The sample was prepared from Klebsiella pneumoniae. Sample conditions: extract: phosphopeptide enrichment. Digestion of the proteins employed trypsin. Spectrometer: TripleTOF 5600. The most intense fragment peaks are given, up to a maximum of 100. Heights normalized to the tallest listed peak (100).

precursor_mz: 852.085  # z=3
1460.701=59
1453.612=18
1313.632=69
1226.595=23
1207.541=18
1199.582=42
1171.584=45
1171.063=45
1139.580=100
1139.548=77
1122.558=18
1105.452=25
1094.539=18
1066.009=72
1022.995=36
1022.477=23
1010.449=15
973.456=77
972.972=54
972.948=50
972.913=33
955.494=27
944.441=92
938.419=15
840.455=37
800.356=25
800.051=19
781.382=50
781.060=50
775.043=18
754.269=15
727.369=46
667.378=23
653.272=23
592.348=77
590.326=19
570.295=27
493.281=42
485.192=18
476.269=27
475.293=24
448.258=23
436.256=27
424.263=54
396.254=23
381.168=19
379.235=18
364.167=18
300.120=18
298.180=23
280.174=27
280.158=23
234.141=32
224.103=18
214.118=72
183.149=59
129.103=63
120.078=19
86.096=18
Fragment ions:
y2 +SK 234.14
y4 +QL 475.29
y6 +HD 727.37
y7 +L 840.46
y8 +D 955.49
y10 +PS 1139.58
y10²⁺ 570.30
y11 +S 1226.60
y12 +S 1313.63
y13 +F 1460.70
y18²⁺ 944.44
y19²⁺ +G 972.95
y20²⁺ +V 1022.48
y21²⁺ +S 1066.01
y22²⁺ +I 1122.56
y23²⁺ +P 1171.06
y24²⁺ +G 1199.58
y24³⁺ 800.05
b2 +(+57.02)-VG 214.12
b4 +PI 424.26
b7 +SVG 667.38
b12 1094.54
b5-H2O 493.28
b6-H2O 592.35
a1 129.10
internal PSD 300.12
imm L/I 86.10
imm F 120.08
y19²⁺ isotope 973.46
Top candidate: (+57.02)-VGPISVGPSGGEFSSPSDLHDQLSK (prob. 85%); else none of these (prob. 15%)
Chemical formula: C110H172N30O40
Calculated monoisotopic mass: 2553.2347 Da
Intensity explained: 60%